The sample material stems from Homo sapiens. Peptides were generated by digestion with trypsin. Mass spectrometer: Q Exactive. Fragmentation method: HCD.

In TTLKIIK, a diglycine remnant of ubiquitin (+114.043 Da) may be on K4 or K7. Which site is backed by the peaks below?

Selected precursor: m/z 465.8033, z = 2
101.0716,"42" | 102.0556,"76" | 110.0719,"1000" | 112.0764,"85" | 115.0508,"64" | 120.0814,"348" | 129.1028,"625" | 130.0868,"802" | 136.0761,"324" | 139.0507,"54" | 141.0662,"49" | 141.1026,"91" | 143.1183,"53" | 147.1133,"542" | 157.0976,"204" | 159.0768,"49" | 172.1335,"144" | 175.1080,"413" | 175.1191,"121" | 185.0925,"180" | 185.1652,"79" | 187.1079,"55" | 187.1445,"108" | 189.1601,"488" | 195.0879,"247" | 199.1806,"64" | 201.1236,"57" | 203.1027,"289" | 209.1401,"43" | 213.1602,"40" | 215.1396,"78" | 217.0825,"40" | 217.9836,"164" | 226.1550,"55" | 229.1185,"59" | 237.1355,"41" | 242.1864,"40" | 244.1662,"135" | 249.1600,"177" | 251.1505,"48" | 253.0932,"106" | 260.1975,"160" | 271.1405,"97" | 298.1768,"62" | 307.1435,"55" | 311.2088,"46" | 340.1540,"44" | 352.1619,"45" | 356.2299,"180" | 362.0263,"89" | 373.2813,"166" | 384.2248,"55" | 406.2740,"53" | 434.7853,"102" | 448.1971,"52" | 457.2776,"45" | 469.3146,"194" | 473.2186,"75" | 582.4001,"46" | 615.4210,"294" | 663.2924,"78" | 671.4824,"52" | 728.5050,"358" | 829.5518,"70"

Position of the modification: K4. Written out: TTLK[GG]IIK. For y_1 at 147.1133, y_2 at 260.1975 and y_3 at 373.2813, K4 gives a match and placement on K7 gives none.

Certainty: 0.99
Peaks accounted for: 129.1028 [y_1-H2O]; 130.0868 [y_1-NH3]; 147.1133 [y_1]; 175.1080 [a_2]; 185.0925 [b_2-H2O]; 203.1027 [b_2]; 242.1864 [y_2-H2O]; 260.1975 [y_2]; 298.1768 [b_3-H2O]; 373.2813 [y_3]; 406.2740 [y_6-H2O++]; 457.2776 [internal-TLK[GG]]; 469.3146 [internal-LK[GG]I]; 582.4001 [internal-LK[GG]II]; 615.4210 [y_4]; 728.5050 [y_5]; 829.5518 [y_6]